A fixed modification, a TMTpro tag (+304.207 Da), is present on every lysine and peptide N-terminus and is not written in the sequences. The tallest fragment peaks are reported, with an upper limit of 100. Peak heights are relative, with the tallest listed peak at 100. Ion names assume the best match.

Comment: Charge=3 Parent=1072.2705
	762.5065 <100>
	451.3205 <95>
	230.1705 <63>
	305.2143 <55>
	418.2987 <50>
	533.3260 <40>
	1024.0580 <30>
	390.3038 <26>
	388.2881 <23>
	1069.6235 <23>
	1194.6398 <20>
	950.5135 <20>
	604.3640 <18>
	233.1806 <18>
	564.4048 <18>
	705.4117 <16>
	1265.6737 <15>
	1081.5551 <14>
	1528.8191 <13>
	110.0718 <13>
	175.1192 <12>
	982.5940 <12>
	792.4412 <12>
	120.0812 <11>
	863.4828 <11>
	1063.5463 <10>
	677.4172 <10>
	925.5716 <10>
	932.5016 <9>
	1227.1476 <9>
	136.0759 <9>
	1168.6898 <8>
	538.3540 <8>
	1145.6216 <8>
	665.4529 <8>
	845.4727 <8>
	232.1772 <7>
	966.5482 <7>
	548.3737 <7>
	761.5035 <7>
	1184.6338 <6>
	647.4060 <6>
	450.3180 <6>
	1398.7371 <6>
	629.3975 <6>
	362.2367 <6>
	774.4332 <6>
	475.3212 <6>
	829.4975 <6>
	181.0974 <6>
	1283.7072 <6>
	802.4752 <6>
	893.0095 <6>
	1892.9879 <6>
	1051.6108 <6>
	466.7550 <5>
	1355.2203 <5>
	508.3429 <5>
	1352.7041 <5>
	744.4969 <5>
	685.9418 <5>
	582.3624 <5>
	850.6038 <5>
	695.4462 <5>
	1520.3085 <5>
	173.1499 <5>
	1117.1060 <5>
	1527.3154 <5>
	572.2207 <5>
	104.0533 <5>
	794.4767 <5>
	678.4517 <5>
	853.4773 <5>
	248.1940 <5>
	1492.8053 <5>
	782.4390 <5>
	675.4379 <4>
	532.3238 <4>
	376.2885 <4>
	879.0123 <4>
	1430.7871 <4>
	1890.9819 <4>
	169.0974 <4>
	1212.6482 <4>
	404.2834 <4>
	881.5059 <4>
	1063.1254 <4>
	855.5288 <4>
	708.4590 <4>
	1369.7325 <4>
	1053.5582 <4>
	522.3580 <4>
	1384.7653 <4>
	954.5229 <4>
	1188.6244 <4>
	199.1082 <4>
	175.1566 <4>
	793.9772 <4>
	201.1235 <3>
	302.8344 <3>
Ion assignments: y1 +K (451.3205); y2 +I (564.4048); y3 +T (665.4529); y4 +P (762.5065); y5 +Y (925.5716); y6 +G (982.5940); y7 +S (1069.6235); y8 +V (1168.6898); y10 +FD (1430.7871); b1 +I (418.2987); b2 +D (533.3260); b3 +A (604.3640); b4 +T (705.4117); b5 +S (792.4412); b6 +A (863.4828); b7 +S (950.5135); b8 +M (1081.5551); b9 +L (1194.6398); b10 +A (1265.6737); b11 +S (1352.7041); b12^2 +K (893.0095); b13^2 +F (966.5482); b14^2 +D (1024.0580); b16^2 +VS (1117.1060); b17^2 +G (1145.6216); b18^2 +Y (1227.1476); y4-18 (744.4969); y7-18 (1051.6108); b5-18 (774.4332); b6-18 (845.4727); b7-18 (932.5016); b8-18 (1063.5463); a1 (390.3038); a4 (677.4172); a8 (1053.5582); int(PT-18) (181.0974); int(PT) (199.1082); int(SKFD) (782.4390); int(KFDV) (794.4767); imm(M) (104.0533); imm(F) (120.0812); imm(Y) (136.0759); whole tag (305.2143)
First choice: IDATSASMLASKFDVSGYPTIK (confidence 99%)
PTMs: only the fixed ones | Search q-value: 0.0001 | Source protein: Protein disulfide-isomerase A4 (Pdia4, P08003) | Precursor neutral mass: 3213.790 Da

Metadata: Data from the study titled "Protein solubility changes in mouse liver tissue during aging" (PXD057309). organism=Mus musculus. The digest was prepared with trypsin. Precursors were fragmented using HCD; instrument: Orbitrap Exploris 480.